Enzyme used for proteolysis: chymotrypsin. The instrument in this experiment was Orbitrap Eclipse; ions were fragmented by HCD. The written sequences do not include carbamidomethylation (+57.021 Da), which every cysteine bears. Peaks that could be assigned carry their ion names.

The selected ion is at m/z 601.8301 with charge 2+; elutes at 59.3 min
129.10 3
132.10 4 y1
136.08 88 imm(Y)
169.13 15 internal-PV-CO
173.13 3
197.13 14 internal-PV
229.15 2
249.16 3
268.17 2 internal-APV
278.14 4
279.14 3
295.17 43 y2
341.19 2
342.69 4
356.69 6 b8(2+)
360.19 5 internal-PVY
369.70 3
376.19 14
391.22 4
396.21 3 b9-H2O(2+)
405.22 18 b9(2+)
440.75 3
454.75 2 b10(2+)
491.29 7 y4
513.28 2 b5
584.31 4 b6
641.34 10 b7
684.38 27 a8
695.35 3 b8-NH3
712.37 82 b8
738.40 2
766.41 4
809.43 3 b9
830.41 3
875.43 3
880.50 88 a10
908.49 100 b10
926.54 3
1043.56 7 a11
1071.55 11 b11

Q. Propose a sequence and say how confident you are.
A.
- AERVGAGAPVYL 99%

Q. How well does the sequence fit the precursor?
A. The m/z should be 601.8300 in theory, so the error is +0.1 ppm.

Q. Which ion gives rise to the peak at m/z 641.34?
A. That's b7 at m/z 641.34, in other words the first 7 residues (AERVGAG), charge 1+.

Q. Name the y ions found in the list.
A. y1, y2 and y4.

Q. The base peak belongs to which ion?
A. The ion observed at m/z 908.49 is b10. It represents the first 10 residues (AERVGAGAPV), charge 1+.